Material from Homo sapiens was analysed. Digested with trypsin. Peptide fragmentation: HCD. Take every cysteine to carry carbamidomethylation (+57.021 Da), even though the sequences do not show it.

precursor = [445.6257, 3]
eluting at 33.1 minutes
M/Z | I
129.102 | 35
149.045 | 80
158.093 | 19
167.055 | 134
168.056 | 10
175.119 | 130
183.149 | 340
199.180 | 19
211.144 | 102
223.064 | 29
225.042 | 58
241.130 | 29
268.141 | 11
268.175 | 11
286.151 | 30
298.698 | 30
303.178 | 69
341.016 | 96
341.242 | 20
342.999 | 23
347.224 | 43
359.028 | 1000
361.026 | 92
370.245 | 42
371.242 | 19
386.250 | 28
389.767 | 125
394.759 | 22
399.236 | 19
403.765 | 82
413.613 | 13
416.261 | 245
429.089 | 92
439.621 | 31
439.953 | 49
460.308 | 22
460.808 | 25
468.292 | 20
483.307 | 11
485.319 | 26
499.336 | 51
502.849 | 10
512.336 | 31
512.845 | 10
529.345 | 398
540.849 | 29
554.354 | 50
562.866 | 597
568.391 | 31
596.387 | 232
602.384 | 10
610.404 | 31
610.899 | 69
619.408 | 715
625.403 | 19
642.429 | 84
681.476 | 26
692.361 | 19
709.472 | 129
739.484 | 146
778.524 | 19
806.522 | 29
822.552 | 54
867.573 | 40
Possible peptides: {"PLTRKPILLQR": "99%"}
Monoisotopic mass: 1333.8558 Da; Mass error: -0.4 ppm; Cleavages seen: 9 of 10; From protein: WD repeat and FYVE domain-containing protein 2 (WDFY2, Q96P53); Position in protein: 9-19; Neutral mass: 1333.855 Da; Order not fixed by the main ion series: T3-R4
Interpreted peaks: y1-NH3 = 158.093, y1 = 175.119, a2 = 183.149, b2 = 211.144, y2-NH3 = 286.151, b5++ = 298.698, y2 = 303.178, b6++ = 347.224, y6++ = 370.245, internal LTR = 371.242, internal TRK = 386.250, b7-H2O++ = 394.759, y3-NH3 = 399.236, b7++ = 403.765, y3 = 416.261, parent-H2O+++ = 439.621, parent-NH3+++ = 439.953, b8++ = 460.308, b8++ isotope = 460.808, b4 = 468.292, internal TRKP = 483.307, internal LTRK = 499.336, y4 = 529.345, y9-NH3++ = 554.354, y9++ = 562.866, a5 = 568.391, b5 = 596.387, y10-H2O++ = 610.404, y10-NH3++ = 610.899, y10++ = 619.408, y5-NH3 = 625.403, y5 = 642.429, y6 = 739.484, a7 = 778.524, b7 = 806.522, y7 = 867.573